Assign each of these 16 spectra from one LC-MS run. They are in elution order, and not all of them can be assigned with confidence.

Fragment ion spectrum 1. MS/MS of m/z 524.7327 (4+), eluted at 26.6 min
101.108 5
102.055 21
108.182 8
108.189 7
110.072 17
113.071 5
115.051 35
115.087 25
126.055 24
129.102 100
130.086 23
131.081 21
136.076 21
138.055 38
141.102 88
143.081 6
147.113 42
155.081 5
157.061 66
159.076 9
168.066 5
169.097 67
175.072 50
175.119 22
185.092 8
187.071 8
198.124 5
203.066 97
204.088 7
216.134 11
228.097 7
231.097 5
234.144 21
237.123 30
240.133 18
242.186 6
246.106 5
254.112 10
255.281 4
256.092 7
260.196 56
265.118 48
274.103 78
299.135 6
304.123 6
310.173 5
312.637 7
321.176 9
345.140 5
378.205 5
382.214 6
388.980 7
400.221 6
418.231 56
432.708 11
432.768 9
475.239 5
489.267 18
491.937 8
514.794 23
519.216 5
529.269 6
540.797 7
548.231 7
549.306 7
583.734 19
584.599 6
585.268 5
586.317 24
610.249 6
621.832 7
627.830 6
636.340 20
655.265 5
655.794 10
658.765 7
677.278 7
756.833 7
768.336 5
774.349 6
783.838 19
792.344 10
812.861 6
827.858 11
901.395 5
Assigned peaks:
147.113 y1+
234.144 y2+
321.176 y3+
418.231 y4+
489.267 y5+
586.317 y6+
548.231 y11++
655.794 y13++
756.833 y15++
792.344 y16++
827.858 y17++
584.599 y18+++
203.066 b2+
274.103 b3+
345.140 b4+
129.102 y1-H2O+
130.086 y1-NH3+
216.134 y2-H2O+
400.221 y4-H2O+
783.838 y16-NH3++
256.092 b3-H2O+
175.072 a2+
246.106 a3+
240.133 int AAP
101.108 K immonium
Peptide call: SDAAPAASDSKPSSAEPAPSSK + a calcium ion in place of two protons (+37.947 Da) (site open), probability 90%
Measured neutral mass: 2094.902 Da

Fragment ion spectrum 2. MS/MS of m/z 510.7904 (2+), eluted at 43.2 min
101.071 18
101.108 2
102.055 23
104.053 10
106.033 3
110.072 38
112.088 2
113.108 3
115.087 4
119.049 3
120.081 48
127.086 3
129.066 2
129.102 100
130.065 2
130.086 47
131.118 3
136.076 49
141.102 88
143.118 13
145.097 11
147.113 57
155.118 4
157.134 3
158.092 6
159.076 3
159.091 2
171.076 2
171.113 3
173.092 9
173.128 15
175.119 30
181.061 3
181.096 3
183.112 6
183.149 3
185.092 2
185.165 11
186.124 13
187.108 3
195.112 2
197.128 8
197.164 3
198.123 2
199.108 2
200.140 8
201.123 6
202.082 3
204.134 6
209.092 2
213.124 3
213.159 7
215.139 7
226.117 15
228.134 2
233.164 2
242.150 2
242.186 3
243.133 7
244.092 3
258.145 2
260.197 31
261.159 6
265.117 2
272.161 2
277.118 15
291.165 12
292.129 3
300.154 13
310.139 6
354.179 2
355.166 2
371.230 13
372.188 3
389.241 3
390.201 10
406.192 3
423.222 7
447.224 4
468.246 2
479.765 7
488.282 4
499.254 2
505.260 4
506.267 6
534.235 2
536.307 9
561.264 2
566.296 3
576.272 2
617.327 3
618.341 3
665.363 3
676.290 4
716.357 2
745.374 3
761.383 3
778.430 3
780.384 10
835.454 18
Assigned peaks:
147.113 y1+
260.197 y2+
389.241 y3+
536.307 y4+
778.430 y6+
835.454 y7+
186.124 b1+
372.188 b3+
761.383 b6+
129.102 y1-H2O+
130.086 y1-NH3+
242.186 y2-H2O+
371.230 y3-H2O+
226.117 b2-NH3+
354.179 b3-H2O+
468.246 b4-NH3+
300.154 int GEI
390.201 int EIF
447.224 int GEIF
101.108 K immonium
102.055 E immonium
120.081 F immonium
Peptide call: [Carbamidomethyl]-KGEIFELK, probability 75%
Measured neutral mass: 1019.566 Da

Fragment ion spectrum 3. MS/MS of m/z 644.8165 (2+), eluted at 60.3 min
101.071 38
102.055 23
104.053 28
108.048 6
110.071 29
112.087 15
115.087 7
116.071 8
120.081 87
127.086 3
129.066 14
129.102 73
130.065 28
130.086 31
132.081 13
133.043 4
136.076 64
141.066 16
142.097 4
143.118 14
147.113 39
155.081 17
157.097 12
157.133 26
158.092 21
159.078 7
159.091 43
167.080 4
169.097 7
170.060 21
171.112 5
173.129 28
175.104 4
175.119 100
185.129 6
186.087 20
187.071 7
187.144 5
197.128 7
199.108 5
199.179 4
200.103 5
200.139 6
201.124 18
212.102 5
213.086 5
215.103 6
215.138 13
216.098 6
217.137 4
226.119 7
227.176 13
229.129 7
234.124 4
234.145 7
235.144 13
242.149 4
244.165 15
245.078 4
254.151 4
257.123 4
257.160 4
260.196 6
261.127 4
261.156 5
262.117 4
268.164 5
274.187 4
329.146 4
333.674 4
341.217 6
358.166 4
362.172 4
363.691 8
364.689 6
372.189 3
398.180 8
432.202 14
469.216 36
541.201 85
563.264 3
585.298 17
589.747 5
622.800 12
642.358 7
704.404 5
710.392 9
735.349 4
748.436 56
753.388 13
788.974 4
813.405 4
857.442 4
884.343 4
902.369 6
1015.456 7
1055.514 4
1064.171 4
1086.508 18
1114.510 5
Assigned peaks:
175.119 y1+
274.187 y2+
748.436 y6+
129.066 b2+
186.087 b3+
257.123 b4+
541.201 b6+
902.369 b9+
1015.456 b10+
1114.510 b11+
257.160 y2-NH3+
101.071 a2+
158.092 a3+
229.129 a4+
362.172 int PYT
112.087 R-NH3 immonium
120.081 F immonium
136.076 Y immonium
Peptide call: AGGAFDPYTLVR and a sodium ion in place of a proton (+21.982 Da), position not fixed by the fragments, probability 90%
Measured neutral mass: 1287.618 Da

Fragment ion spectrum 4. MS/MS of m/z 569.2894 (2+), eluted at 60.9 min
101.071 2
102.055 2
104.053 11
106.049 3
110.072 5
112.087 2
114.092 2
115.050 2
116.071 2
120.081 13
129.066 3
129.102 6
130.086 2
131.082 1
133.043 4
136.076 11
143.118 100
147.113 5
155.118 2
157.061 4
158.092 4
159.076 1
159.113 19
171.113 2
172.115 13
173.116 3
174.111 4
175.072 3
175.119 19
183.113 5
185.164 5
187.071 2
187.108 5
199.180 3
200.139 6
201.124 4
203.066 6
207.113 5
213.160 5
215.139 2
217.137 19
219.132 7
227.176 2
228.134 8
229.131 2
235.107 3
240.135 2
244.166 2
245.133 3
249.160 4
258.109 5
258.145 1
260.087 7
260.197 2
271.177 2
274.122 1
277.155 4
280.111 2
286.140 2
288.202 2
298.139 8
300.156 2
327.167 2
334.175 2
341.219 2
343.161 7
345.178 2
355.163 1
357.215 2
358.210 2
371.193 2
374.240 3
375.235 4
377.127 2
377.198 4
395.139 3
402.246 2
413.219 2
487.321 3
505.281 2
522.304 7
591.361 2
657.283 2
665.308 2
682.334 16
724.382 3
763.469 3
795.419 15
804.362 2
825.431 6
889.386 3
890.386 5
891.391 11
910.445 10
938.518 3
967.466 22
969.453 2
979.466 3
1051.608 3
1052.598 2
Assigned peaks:
175.119 y1+
288.202 y2+
375.235 y3+
522.304 y4+
682.334 y5+
795.419 y6+
910.445 y7+
967.466 y8+
171.113 b1+
228.134 b2+
343.161 b3+
158.092 y1-NH3+
271.177 y2-NH3+
358.210 y3-NH3+
505.281 y4-NH3+
665.308 y5-NH3+
143.118 a1+
200.139 a2+
183.113 int SL-H2O
201.124 int SL
207.113 int FS-CO
235.107 int FS
274.122 int IC[Carbamidomethyl]
286.140 int GDI
377.127 int C[Carbamidomethyl]FS-H2O
395.139 int C[Carbamidomethyl]FS
112.087 R-NH3 immonium
120.081 F immonium
133.043 C(cam) immonium
Peptide call: [Carbamidomethyl]-LGDIC[Carbamidomethyl]FSLR, probability 90%
Intensity explained: 49%
Measured neutral mass: 1136.564 Da

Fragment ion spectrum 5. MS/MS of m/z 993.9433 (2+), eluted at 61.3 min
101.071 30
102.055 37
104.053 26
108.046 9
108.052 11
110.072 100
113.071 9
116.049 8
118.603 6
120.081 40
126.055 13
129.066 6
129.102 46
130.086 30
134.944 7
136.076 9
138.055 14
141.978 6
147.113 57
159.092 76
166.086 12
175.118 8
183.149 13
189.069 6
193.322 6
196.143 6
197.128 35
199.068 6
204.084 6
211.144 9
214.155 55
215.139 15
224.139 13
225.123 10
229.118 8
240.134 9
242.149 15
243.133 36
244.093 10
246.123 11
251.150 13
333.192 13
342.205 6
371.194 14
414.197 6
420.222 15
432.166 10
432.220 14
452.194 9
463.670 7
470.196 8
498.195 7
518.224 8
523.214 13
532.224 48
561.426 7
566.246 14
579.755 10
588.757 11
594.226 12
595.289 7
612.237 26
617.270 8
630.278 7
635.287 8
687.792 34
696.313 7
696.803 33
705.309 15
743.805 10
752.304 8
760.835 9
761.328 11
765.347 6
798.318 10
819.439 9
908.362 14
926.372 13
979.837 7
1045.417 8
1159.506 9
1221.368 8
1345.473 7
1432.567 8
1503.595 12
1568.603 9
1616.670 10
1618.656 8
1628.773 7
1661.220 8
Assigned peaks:
147.113 y1+
333.192 y2+
420.222 y3+
1432.567 y11+
1503.595 y12+
752.304 y12++
1616.670 y13+
242.149 b2+
371.194 b3+
129.102 y1-H2O+
130.086 y1-NH3+
518.224 y4-NH3+
224.139 b2-H2O+
225.123 b2-NH3+
101.071 a1+
214.155 a2+
102.055 E immonium
159.092 W immonium
Peptide call: QLELAC[Carbamidomethyl]ETQEEVDSWK + a sodium ion in place of a proton (+21.982 Da) (site open), probability 40%
Measured neutral mass: 1985.872 Da

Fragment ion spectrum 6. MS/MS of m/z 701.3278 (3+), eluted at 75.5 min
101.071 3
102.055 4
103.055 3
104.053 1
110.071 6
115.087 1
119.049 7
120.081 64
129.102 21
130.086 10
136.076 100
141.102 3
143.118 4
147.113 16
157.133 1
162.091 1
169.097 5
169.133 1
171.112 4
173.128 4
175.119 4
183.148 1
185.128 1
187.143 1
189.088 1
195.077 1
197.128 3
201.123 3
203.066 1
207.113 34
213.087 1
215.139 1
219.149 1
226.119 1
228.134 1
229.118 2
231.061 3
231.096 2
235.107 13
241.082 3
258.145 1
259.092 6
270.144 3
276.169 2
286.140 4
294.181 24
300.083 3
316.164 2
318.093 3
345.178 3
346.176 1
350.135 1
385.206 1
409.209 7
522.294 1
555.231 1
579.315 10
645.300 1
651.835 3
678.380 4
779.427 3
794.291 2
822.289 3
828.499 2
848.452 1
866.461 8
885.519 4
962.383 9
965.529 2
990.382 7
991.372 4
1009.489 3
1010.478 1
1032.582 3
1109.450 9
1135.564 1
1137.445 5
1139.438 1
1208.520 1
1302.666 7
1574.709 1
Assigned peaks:
147.113 y1+
294.181 y2+
409.209 y3+
522.294 y4+
579.315 y5+
678.380 y6+
779.427 y7+
866.461 y8+
965.529 y9+
235.107 b2+
350.135 b3+
822.289 b7+
990.382 b9+
1137.445 b10+
129.102 y1-H2O+
130.086 y1-NH3+
276.169 y2-H2O+
848.452 y8-H2O+
207.113 a2+
794.291 a7+
962.383 a9+
1109.450 a10+
141.102 int PA-CO
143.118 int GI-CO
169.097 int PA
171.112 int GI
173.128 int TV-CO
189.088 int ST
201.123 int TV
229.118 int ID
258.145 int TVG
270.144 int TPA
286.140 int GID
316.164 int PAF
345.178 int STVG
346.176 int FTP
385.206 int VGID
120.081 F immonium
136.076 Y immonium
Peptide call: YADDSFTPAFVSTVGIDFK, carrying a sodium ion in place of a proton (+21.982 Da) at an undetermined site, probability 90%
Measured neutral mass: 2100.962 Da

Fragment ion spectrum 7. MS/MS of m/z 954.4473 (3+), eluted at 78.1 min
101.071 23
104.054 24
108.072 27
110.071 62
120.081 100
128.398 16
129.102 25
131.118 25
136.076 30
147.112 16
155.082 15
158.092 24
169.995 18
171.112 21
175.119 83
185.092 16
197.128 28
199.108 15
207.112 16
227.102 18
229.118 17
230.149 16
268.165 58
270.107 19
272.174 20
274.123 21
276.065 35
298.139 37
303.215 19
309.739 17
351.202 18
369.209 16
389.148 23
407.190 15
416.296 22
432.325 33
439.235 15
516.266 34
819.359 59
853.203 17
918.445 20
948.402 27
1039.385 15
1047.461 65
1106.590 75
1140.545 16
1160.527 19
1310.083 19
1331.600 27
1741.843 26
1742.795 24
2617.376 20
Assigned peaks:
175.119 y1+
516.266 y3+
819.359 y6+
948.402 y7+
1047.461 y8+
1331.600 y11+
1741.843 y15+
274.123 b2+
389.148 b3+
158.092 y1-NH3+
268.165 int PGL
270.107 int DPG
298.139 int PEA
104.054 M immonium
110.071 H immonium
120.081 F immonium
Peptide call: IC[Carbamidomethyl]DPGLTSFEPEALGNLVEGMDFH[Carbamidomethyl]R, probability 40%
Measured neutral mass: 2860.320 Da

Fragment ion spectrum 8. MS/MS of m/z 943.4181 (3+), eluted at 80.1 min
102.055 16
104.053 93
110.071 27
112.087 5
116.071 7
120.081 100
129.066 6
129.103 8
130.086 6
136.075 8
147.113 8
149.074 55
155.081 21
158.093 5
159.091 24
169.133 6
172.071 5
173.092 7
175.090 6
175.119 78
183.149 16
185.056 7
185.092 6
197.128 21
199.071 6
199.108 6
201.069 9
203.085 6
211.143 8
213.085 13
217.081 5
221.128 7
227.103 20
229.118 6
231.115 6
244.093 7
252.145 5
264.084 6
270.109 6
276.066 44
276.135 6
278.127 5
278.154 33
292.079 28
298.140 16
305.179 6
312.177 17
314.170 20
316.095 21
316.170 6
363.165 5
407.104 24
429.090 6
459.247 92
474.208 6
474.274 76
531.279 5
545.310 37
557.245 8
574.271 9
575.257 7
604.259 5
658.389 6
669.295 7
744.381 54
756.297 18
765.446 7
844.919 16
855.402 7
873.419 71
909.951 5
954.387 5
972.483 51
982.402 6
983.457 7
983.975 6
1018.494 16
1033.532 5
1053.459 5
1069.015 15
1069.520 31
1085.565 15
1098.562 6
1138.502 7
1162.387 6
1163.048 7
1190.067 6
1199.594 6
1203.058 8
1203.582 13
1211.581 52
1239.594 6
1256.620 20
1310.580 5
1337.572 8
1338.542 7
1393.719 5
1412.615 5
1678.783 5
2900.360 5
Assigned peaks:
175.119 y1+
312.177 y2+
459.247 y3+
574.271 y4+
744.381 y6+
873.419 y7+
972.483 y8+
1085.565 y9+
1199.594 y10+
1256.620 y11+
844.919 y15++
1018.494 y18++
1069.015 y19++
1163.048 y21++
1211.581 y22++
292.079 b2+
407.104 b3+
158.093 y1-NH3+
557.245 y4-NH3+
855.402 y7-H2O+
1239.594 y11-NH3+
1203.058 y22-NH3++
264.084 a2+
155.081 int PG
172.071 int GN
173.092 int TA
185.092 int DP-CO
199.108 int EP-CO
213.085 int DP
227.103 int EP
229.118 int VE
270.109 int DPG
276.066 int C[Carbamidomethyl]D
102.055 E immonium
104.053 M immonium
110.071 H immonium
112.087 R-NH3 immonium
120.081 F immonium
1069.520 y19++ isotope
Peptide call: MC[Carbamidomethyl]DPGMTAFEPEALGNLVEGLDFHR with a sodium ion in place of a proton (+21.982 Da); the site is not settled, probability 90%
Measured neutral mass: 2827.232 Da

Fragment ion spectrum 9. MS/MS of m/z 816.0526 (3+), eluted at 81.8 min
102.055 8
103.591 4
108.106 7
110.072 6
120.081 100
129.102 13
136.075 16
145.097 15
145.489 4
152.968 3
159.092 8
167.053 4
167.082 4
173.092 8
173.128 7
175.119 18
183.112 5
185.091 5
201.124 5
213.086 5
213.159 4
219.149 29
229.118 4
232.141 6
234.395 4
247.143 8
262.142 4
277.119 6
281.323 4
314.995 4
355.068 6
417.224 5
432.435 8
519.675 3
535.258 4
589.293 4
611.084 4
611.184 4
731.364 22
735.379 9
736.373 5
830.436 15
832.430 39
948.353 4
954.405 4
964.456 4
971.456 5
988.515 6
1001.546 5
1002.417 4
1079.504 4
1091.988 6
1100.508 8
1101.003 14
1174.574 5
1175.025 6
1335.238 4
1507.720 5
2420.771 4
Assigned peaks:
175.119 y1+
535.258 y4+
735.379 y6+
832.430 y7+
971.456 y16++
1100.508 y18++
247.143 b2+
1002.417 b8+
1091.988 y18-NH3++
219.149 a2+
167.082 int PS-H2O
173.128 int SL-CO
183.112 int SL-H2O
185.091 int PS
201.124 int SL
277.119 int FE
102.055 E immonium
120.081 F immonium
159.092 W immonium
1101.003 y18++ isotope
Peptide call: VFEEFNVDLQEELPSLWSSR, carrying a sodium ion in place of a proton (+21.982 Da) at an undetermined site, probability 40%
Measured neutral mass: 2445.136 Da

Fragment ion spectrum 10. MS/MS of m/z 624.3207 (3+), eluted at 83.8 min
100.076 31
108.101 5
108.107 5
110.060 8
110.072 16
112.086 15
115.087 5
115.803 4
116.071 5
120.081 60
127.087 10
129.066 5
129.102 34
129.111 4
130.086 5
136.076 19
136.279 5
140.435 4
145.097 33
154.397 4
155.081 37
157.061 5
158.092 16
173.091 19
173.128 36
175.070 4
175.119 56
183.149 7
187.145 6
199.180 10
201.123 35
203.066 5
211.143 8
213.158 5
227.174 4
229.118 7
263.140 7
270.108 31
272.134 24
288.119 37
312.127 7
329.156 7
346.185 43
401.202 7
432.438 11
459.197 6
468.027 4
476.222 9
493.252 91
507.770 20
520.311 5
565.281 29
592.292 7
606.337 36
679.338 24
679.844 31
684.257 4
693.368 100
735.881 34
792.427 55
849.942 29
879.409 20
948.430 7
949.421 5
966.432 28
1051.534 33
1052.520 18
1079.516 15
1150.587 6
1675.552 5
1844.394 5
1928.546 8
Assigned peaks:
175.119 y1+
346.185 y3+
493.252 y4+
606.337 y5+
693.368 y6+
792.427 y7+
565.281 y10++
679.338 y12++
735.881 y13++
849.942 y15++
173.091 b2+
288.119 b3+
401.202 b4+
879.409 b8+
966.432 b9+
1079.516 b10+
158.092 y1-NH3+
272.134 y2-NH3+
329.156 y3-NH3+
476.222 y4-NH3+
155.081 b2-H2O+
270.108 b3-H2O+
948.430 b9-H2O+
145.097 a2+
1051.534 a10+
173.128 int SL-CO
199.180 int LL-CO
201.123 int SL
213.158 int LV
227.174 int LL
229.118 int DL
112.086 R-NH3 immonium
120.081 F immonium
679.844 y12++ isotope
Peptide call: ATDLLLDDSLVSLFGNR with a sodium ion in place of a proton (+21.982 Da); the site is not settled, probability 90%
Measured neutral mass: 1869.940 Da

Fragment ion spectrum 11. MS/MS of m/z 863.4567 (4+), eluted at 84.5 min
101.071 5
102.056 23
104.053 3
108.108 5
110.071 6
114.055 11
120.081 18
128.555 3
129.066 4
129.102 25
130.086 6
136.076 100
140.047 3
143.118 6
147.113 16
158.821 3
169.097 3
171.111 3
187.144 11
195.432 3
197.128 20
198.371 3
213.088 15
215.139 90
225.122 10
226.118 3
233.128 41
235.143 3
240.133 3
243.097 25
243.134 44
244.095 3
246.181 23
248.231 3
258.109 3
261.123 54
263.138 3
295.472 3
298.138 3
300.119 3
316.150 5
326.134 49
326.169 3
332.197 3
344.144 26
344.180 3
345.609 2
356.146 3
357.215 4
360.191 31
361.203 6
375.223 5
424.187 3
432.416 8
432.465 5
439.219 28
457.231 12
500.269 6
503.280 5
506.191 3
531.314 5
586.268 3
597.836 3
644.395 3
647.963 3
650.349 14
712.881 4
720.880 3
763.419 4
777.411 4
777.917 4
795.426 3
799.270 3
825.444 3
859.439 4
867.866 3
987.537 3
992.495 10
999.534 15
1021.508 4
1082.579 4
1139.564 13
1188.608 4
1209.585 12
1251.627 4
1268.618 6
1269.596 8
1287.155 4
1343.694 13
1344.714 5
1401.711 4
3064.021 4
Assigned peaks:
246.181 y2+
361.203 y3+
531.314 y5+
644.395 y6+
795.426 y7+
1021.508 y9+
1209.585 y11+
1287.155 y23++
1343.694 y24++
243.134 b2+
344.180 y3-NH3+
777.411 y7-H2O+
859.439 y16-H2O++
225.122 b2-H2O+
102.056 a1+
215.139 a2+
360.191 int PYV
101.071 Q immonium
136.076 Y immonium
Peptide call: EIYPYVIQELRPTLNELGISTPEELGLDKV + a sodium ion in place of a proton (+21.982 Da) (site open), probability 40%
Measured neutral mass: 3449.798 Da

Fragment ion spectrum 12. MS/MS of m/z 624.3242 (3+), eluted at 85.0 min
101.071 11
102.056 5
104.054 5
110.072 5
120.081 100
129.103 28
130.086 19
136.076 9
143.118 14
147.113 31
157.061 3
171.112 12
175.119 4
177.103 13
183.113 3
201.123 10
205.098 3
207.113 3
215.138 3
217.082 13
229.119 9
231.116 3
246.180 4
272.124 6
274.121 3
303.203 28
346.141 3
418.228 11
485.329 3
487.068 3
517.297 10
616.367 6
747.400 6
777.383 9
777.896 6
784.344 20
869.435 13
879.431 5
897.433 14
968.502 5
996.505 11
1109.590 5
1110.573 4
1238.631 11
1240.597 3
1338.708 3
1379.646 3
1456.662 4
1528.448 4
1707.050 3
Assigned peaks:
147.113 y1+
246.180 y2+
303.203 y3+
418.228 y4+
517.297 y5+
616.367 y6+
747.400 y7+
1238.631 y11+
777.383 y14++
879.431 y16++
171.112 b2+
784.344 b7+
897.433 b8+
996.505 b9+
129.103 y1-H2O+
130.086 y1-NH3+
143.118 a2+
869.435 a8+
968.502 a9+
177.103 int GF-CO
201.123 int EV-CO
205.098 int GF
217.082 int SE
229.119 int EV
231.116 int MV
272.124 int VDG
101.071 Q immonium
102.056 E immonium
104.054 M immonium
120.081 F immonium
Peptide call: LGFSEVELVQMVVDGVK + a sodium ion in place of a proton (+21.982 Da) (site open), probability 90%
Measured neutral mass: 1869.951 Da

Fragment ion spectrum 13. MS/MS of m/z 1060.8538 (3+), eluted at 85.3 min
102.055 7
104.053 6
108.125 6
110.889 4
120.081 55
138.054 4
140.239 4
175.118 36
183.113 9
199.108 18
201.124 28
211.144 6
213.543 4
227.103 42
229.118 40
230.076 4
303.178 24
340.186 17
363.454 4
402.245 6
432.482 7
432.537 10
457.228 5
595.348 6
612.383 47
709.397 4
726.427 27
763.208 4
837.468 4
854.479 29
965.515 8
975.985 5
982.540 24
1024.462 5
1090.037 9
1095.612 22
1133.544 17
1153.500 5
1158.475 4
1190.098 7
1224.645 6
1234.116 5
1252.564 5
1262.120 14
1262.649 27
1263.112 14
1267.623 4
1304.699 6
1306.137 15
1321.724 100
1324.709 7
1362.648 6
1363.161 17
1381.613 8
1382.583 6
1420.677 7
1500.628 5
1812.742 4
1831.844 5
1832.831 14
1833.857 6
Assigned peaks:
175.118 y1+
303.178 y2+
402.245 y3+
612.383 y5+
726.427 y6+
854.479 y7+
982.540 y8+
1095.612 y9+
1321.724 y11+
975.985 y16++
1090.037 y18++
1133.544 y19++
1190.098 y20++
1262.120 y22++
1362.648 y24++
229.118 b2+
457.228 b4+
1381.613 b13+
595.348 y5-NH3+
709.397 y6-NH3+
837.468 y7-NH3+
965.515 y8-NH3+
1304.699 y11-NH3+
201.124 a2+
199.108 int PE-CO
211.144 int LP
227.103 int PE
230.076 int DN
340.186 int LPE
102.055 E immonium
104.053 M immonium
120.081 F immonium
1363.161 y24++ isotope
Peptide call: LDLDNSGSLSVEEFMSLPELQQNPLVQR plus a sodium ion in place of a proton (+21.982 Da), site not determined, probability 90%
Measured neutral mass: 3179.540 Da

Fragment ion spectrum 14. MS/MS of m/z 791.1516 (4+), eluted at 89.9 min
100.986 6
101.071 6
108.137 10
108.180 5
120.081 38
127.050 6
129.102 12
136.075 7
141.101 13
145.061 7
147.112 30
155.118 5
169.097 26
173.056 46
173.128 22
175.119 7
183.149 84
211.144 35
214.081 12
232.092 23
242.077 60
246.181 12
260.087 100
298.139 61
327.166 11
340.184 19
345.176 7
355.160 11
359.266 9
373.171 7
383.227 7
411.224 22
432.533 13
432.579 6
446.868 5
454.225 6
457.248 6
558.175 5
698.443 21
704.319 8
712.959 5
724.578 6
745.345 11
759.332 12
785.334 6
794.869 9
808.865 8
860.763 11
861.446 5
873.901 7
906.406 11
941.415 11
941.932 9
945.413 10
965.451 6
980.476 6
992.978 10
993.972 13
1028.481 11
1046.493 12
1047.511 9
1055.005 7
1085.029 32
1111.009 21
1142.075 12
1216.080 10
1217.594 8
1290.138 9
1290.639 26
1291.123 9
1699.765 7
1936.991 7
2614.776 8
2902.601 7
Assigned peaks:
147.112 y1+
246.181 y2+
359.266 y3+
992.978 y19++
1028.481 y20++
1085.029 y21++
1290.138 y25++
173.056 b2+
260.087 b3+
373.171 b4+
129.102 y1-H2O+
242.077 b3-H2O+
355.160 b4-H2O+
145.061 a2+
232.092 a3+
345.176 a4+
298.139 int PAE
411.224 int LPAE
101.071 Q immonium
120.081 F immonium
1290.639 y25++ isotope
Peptide call: DGSIPLPAEILAGGC[Carbamidomethyl]AGGSQVIFTNPLEIVK and a calcium ion in place of two protons (+37.947 Da), position not fixed by the fragments, probability 40%
Measured neutral mass: 3160.577 Da

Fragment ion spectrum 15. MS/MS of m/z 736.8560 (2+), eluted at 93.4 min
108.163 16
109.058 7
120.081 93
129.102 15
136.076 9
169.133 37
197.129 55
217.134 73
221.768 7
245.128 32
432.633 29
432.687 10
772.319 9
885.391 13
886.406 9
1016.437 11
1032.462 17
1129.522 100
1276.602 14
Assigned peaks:
772.319 y6+
885.391 y7+
1032.462 y8+
1129.522 y9+
1276.602 y10+
197.129 b2+
169.133 a2+
217.134 int PF-CO
245.128 int PF
120.081 F immonium
Peptide call: VPFPFLDIETC[Carbamidomethyl]I and a sodium ion in place of a proton (+21.982 Da), position not fixed by the fragments, probability 40%
Measured neutral mass: 1471.697 Da

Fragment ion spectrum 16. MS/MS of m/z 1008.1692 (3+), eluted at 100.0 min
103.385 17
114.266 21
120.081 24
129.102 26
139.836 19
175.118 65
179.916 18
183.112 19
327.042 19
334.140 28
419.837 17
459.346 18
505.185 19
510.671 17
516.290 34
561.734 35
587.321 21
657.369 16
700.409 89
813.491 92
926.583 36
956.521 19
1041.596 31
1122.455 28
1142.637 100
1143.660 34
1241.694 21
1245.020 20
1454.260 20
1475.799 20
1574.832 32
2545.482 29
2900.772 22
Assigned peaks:
175.118 y1+
516.290 y4+
587.321 y5+
700.409 y6+
813.491 y7+
926.583 y8+
1041.596 y9+
1142.637 y10+
1574.832 y14+
1122.455 b10+
334.140 int FDA
120.081 F immonium
Peptide call: MTC[Carbamidomethyl]ATDTNNIQVVFDAVTDIIIANNLR, probability 90%
Intensity explained: 56%
Measured neutral mass: 3021.486 Da

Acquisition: Origin (species): Mus musculus. Hippocampi homogenised in 25 mM ammonium bicarbonate, digested in-solution with trypsin, and analysed by label-free LC-MS/MS on a Q Exactive. Proteins were proteolysed with trypsin. Recorded on Q Exactive.